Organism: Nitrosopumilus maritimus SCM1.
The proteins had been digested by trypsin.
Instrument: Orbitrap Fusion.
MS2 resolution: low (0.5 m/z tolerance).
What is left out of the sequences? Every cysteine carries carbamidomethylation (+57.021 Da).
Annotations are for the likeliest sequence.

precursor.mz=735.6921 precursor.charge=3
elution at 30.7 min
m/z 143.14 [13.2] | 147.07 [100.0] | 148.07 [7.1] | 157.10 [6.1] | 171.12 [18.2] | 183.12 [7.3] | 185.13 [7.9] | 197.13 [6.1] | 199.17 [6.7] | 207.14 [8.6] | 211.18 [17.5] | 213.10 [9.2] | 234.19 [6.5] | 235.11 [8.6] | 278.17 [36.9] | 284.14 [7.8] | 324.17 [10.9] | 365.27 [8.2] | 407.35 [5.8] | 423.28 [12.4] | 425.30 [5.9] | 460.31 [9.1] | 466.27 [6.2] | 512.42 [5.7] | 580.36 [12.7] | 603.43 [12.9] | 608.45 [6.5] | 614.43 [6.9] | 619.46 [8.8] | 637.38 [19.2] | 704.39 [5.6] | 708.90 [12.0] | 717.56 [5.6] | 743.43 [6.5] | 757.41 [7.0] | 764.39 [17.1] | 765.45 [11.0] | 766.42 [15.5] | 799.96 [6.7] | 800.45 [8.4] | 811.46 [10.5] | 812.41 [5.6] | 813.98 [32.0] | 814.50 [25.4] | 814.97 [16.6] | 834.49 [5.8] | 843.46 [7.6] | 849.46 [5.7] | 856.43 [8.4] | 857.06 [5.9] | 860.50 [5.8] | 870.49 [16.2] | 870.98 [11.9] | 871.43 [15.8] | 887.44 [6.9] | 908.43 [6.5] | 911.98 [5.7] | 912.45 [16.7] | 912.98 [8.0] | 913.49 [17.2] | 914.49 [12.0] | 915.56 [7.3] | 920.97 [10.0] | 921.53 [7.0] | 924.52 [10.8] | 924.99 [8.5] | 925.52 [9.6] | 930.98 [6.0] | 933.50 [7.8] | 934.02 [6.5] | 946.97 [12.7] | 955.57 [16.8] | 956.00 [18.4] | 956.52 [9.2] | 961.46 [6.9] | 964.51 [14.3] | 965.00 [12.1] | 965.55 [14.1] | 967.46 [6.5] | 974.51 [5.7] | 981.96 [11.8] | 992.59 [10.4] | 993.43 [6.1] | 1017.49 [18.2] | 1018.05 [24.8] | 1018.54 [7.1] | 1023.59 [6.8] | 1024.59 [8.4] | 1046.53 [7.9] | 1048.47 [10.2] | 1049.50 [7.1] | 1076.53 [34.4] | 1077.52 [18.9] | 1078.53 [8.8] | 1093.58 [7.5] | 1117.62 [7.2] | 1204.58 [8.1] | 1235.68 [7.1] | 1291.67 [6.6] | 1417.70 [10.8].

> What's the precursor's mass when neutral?
M = (m/z − 1.00728) × 3 = 2204.054 Da.

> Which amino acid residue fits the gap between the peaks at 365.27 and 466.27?
For a gap of 101.00, the match is threonine (T), with residue mass 101.05.

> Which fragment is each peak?
147.07 -> y1 +Q, 278.17 -> y2 +M, 365.27 -> y3 +S, 466.27 -> y4 +T, 1046.53 -> y18(2+), 185.13 -> b2 +LA, 580.36 -> b5 +EEH, 637.38 -> b6 +G, 766.42 -> b7 +E, 913.49 -> b8 +F, 1076.53 -> b9 +Y, 1204.58 -> b10 +K, 708.90 -> b12(2+) +PD, 757.41 -> b13(2+) +P, 870.49 -> b15(2+) +LL, 920.97 -> b16(2+) +T, 964.51 -> b17(2+) +S, 887.44 -> y8-NH3, 425.30 -> b4-H2O, 911.98 -> b16-H2O(2+), 955.57 -> b17-H2O(2+), 914.49 -> b8 M+1, 1077.52 -> b9 M+1

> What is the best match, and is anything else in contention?
LAEEHGEFYKPDPLLTSMQ
Assignment confidence: confident, 99%
Next best: none

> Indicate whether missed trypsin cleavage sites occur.
None present.

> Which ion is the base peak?
That peak, m/z 147.07, is y1: the last residue (Q), charge 1+.

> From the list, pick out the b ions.
b2, b5, b6, b7, b8, b9, b10, b12, b13, b15, b16 and b17.